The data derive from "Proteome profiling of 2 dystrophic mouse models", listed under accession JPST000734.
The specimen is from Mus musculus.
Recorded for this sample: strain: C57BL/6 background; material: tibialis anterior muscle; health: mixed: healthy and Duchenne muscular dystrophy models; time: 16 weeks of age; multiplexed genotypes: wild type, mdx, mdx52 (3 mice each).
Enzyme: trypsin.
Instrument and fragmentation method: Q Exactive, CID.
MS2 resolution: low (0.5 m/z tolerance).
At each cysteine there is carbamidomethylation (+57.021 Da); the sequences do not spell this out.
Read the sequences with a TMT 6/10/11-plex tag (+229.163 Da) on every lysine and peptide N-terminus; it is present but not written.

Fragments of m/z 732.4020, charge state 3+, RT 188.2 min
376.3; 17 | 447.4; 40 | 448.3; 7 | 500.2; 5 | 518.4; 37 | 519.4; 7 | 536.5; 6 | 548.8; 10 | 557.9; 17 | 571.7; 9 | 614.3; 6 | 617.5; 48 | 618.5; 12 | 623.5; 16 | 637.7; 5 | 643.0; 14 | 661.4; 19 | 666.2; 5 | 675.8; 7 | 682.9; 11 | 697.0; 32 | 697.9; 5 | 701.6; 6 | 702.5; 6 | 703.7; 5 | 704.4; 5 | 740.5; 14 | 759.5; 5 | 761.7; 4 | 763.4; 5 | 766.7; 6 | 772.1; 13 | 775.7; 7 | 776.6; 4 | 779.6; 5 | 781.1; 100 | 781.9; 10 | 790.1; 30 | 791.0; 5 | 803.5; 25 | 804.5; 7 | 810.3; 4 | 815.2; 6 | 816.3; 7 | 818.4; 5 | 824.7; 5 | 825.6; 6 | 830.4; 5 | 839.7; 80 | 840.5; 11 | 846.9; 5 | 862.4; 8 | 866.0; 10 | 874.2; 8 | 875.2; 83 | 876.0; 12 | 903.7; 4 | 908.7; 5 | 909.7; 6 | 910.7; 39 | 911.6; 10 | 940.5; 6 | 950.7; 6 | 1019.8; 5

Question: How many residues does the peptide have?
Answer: 16 amino acid residues.

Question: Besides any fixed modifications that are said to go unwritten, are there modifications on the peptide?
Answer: No, none.

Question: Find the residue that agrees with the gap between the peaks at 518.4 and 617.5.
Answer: gap=99.1; residue=valine (V); residue mass=99.1

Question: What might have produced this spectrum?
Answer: TSFHTPVDMFSVVAAK
Confidence: 99%
Lower-ranked matches: none

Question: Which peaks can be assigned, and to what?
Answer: 376.3: y1, 447.4: y2, 518.4: y3, 617.5: y4, 803.5: y6, 950.7: y7, 557.9: b8^2, 623.5: b9^2, 740.5: b11^2, 790.1: b12^2, 839.7: b13^2, 875.2: b14^2, 910.7: b15^2, 548.8: b8-18^2, 781.1: b12-18^2, 866.0: b14-18^2, 697.0: b10^2 or y11^2, 448.3: y2 M+1, 519.4: y3 M+1, 618.5: y4 M+1, 804.5: y6 M+1

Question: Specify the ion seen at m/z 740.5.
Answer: m/z 740.5 represents b11^2, namely the first 11 residues (TSFHTPVDMFS), charge 2+.